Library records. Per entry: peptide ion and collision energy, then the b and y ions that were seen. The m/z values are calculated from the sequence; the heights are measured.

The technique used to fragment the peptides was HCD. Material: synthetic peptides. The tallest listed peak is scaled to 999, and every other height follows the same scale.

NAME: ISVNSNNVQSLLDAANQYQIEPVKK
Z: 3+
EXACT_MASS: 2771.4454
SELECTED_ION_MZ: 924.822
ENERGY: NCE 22
147.1128	81 y1
201.1234	841 b2
275.2078	106 y2
300.1918	160 b3
414.2347	532 b4
421.2607	10 y7^2
471.3289	501 y4
501.2667	145 b5
502.7924	45 y8^2
566.8217	37 y9^2
600.3715	195 y5
615.3097	82 b6
623.8431	144 y10^2
659.3617	96 y11^2
694.8802	175 y12^2
713.4556	59 y6
729.3526	74 b7
752.3937	185 y13^2
808.9358	146 y14^2
828.4210	124 b8
841.5142	76 y7
865.4778	88 y15^2
908.9938	290 y16^2
956.4796	60 b9
973.0231	596 y17^2
1004.5775	69 y8
1022.5573	270 y18^2
1043.5116	19 b10
1079.5787	292 y19^2
1132.6361	22 y9
1136.6002	411 y20^2
1156.5957	30 b11
1180.1162	684 y21^2
1237.1377	999 y22^2
1246.6790	50 y10
1269.6797	36 b12
1286.6719	269 y23^2
1313.6772	15 b24^2
1317.7162	37 y11
1330.1880	179 y24^2
1384.7067	16 b13
1388.7533	33 y12
1503.7802	29 y13
1526.7809	13 b15
1616.8643	12 y14

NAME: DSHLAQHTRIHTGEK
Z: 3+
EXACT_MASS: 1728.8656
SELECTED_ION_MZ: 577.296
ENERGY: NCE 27
147.1128	67 y1
203.0663	13 b2
276.1554	20 y2
333.1768	18 y3
340.1252	228 b3
434.2245	39 y4
453.2092	103 b4
471.2618	11 y8^2
524.2463	41 b5
539.7913	59 y9^2
571.2834	999 y5
603.8206	106 y10^2
639.3391	722 y11^2
648.8314	67 b11^2
652.3049	15 b6
695.8811	764 y12^2
727.8660	20 b13^2
764.4106	136 y13^2
792.3873	259 b14^2

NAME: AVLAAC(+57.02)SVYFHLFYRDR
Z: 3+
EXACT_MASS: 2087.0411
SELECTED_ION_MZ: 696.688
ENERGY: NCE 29
171.1128	315 b2
175.1190	169 y1
284.1969	169 b3
355.2340	71 b4
658.8304	90 y9^2
708.3646	59 y10^2
751.8806	282 y11^2
831.8959	602 y12^2
867.4145	998 y13^2
902.9330	999 y14^2
935.4655	60 b9
959.4750	963 y15^2

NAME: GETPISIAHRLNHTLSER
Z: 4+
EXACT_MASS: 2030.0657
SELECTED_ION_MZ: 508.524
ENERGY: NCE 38
175.1190	295 y1
187.0713	382 b2
288.1190	59 b3
304.1616	19 y2
371.6957	18 y6^2
391.1936	149 y3
421.5619	19 y10^3
445.2410	50 y11^3
482.9357	41 y12^3
504.2776	211 y4
511.9463	111 y13^3
549.6411	37 y14^3
563.3098	61 y9^2
581.9919	59 y15^3
605.3253	160 y5
631.8392	201 y10^2
645.3517	27 b12^2
667.3578	449 y11^2
723.8998	203 y12^2
742.3842	42 y6
764.4050	27 b14^2
767.4158	999 y13^2
823.9579	250 y14^2
856.4272	35 y7
872.4843	33 y15^2
969.5112	57 y8

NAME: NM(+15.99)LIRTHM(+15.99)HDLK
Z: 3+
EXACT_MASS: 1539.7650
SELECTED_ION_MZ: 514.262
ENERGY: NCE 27
147.1128	182 y1
260.1969	766 y2
262.0856	236 b2
330.1627	20 y5^2
375.1697	47 b3
375.2238	14 y3
441.7343	33 b7^2
488.2537	36 b4
512.2827	35 y4
515.2521	23 b8^2
527.2665	102 y8^2
583.8086	283 y9^2
640.3506	831 y10^2
641.2950	999 b10^2
659.3181	45 y5
697.8370	146 b11^2
713.8683	106 y11^2
745.4025	17 b6
882.4614	14 b7
1029.4968	21 b8

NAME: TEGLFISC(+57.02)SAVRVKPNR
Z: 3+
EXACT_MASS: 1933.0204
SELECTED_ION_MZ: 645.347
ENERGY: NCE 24
175.1190	34 y1
231.0975	309 b2
288.1190	268 b3
401.2031	175 b4
470.2960	14 y8^2
513.8120	20 y9^2
514.3096	18 y4
548.2715	64 b5
593.8273	66 y10^2
637.3433	591 y11^2
661.3555	50 b6
693.8854	610 y12^2
748.3876	15 b7
767.4196	999 y13^2
823.9616	105 y14^2
852.4724	943 y15^2
916.9936	25 y16^2

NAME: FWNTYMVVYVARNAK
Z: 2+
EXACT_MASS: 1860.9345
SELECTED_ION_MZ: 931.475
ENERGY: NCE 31
147.1128	599 y1
334.1550	533 b2
559.3311	210 y5
658.3995	215 y6
821.4628	462 y7
920.5312	945 y8
1019.5997	757 y9
1150.6401	999 y10
1313.7035	498 y11
1528.7941	185 y13

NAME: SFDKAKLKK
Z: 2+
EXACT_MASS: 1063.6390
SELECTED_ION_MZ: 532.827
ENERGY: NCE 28
147.1128	999 y1
235.1077	316 b2
275.2078	317 y2
350.1347	252 b3
358.2631	190 y6^2
388.2918	138 y3
415.7766	516 y7^2
459.7740	936 b8^2
478.2296	51 b4
489.3108	226 y8^2
516.3868	108 y4
549.2667	309 b5
587.4239	485 y5
677.3617	308 b6
715.5189	379 y6
790.4457	628 b7
830.5458	979 y7
918.5407	569 b8

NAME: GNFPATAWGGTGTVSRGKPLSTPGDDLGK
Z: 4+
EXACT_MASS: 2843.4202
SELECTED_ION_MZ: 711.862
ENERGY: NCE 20
147.1128	6 y1
172.0717	208 b2
317.2183	24 y3
319.1401	165 b3
351.1768	7 y7^2
416.1928	15 b4
487.2299	12 b5
550.2852	15 y11^2
588.2776	19 b6
648.3446	20 y20^3
659.3148	24 b7
667.3517	89 y21^3
701.3464	23 y7
729.3782	166 y22^3
753.0573	107 y23^3
786.7398	133 y24^3
802.3941	8 y8
809.3920	5 b17^2
810.4188	126 y25^3
842.7698	999 y26^3
845.3940	9 b8
864.4680	6 y17^2
889.4261	13 y9
891.7925	70 y27^3
892.9787	12 y18^2
972.0132	11 y20^2
1000.5240	37 y21^2
1093.5636	30 y22^2
1099.5630	15 y11
1129.0822	8 y23^2
1179.6061	7 y24^2